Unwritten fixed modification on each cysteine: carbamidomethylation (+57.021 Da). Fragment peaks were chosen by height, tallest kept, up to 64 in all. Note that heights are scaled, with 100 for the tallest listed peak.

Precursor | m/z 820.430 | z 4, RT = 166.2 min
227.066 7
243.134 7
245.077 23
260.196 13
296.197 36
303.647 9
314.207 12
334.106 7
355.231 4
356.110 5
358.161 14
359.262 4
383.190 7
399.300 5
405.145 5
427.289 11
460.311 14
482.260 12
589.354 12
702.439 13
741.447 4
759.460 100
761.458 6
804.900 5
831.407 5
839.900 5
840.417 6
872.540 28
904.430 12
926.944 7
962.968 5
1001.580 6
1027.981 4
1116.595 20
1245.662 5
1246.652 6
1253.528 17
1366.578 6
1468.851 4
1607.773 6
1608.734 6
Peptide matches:
- VTLLQNTDEDIHEVAEILEDEIGLETVLK (99%)
Modifications: none; Backbone bonds with an ion: 14 of 28; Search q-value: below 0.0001; Source protein: CRM domain-containing protein (SMU_1800c, Q8DSI5); Protein's organism: Streptococcus mutans; Residues the ladder does not order: V1-L3, Q5-V14, A15-E16, L28-K29
Assignments: y(2) = 260.196, y(3) = 359.262, y(4) = 460.311, y(5) = 589.354, y(6) = 702.439, y(7) = 759.460, y(8) = 872.540, y(9) = 1001.580, y(10) = 1116.595, y(11) = 1245.662, b(3) = 314.207, b(4) = 427.289, b(14) = 1607.773, b(16)^2 = 904.430, y(7)-18 = 741.447, b(3)-18 = 296.197, b(15)-17^2 = 831.407, int DE-18 = 227.066, int EI = 243.134, int DE = 245.077, int LLQ = 355.231, int EDI = 358.161

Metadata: Source species: Streptococcus mutans serotype C. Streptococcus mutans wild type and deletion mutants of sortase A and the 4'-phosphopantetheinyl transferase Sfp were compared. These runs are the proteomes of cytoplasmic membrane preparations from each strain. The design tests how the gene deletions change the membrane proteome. Recorded for this sample: material: cytoplasmic membrane; medium: Terleckyj defined medium; genotype: sfp deletion. Cleaved with trypsin. Acquisition instrument: Q Exactive HF.